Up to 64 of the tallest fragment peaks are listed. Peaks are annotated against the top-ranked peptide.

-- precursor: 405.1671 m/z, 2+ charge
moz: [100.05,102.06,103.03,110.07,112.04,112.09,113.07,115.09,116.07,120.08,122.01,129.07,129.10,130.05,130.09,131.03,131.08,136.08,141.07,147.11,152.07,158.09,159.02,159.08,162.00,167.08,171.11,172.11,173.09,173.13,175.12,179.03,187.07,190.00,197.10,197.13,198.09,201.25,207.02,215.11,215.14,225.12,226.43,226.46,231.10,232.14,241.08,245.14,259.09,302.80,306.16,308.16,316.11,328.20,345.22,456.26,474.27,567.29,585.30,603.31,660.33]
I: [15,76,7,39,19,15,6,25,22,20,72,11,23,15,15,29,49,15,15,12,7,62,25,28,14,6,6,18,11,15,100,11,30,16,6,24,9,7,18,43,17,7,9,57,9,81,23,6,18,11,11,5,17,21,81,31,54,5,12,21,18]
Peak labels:
- y1+ +R, 175.12
- y2+ +G, 232.14
- y3+ +L, 345.22
- y4+ +E, 474.27
- y5+ +E, 603.31
- y6+ +G, 660.33
- b2+ +C[+45.9877]G, 207.02
- y1-NH3+, 158.09
- y2-NH3+, 215.11
- y3-NH3+, 328.20
- y4-H2O+, 456.26
- y5-H2O+, 585.30
- a1+, 122.01
- a2+, 179.03
- int(GE-CO), 159.08
- int(LG), 171.11
- int(GE), 187.07
- int(EE-CO), 231.10
- int(EE-H2O), 241.08
- int(EE), 259.09
- int(GEE), 316.11
- Imm-E, 102.06
- Imm-R-NH3, 112.09
Interpretation: C[+45.9877]GEELGR
Match probability: 0.99
Theoretical neutral mass: 808.3208 Da | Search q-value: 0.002 | Taxon: Homo sapiens | Observed mass: 808.320 Da

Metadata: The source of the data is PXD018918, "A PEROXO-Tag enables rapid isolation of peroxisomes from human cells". Sample organism: Homo sapiens. Recorded for this sample: strain: HEK293T; material: whole-cell lysate; extract: none (whole-cell digest); pool: Control-PEROXO and HA-PEROXO cells combined, high pH fractionated. The enzyme used for digestion was trypsin. The peptides were measured on Q Exactive HF-X.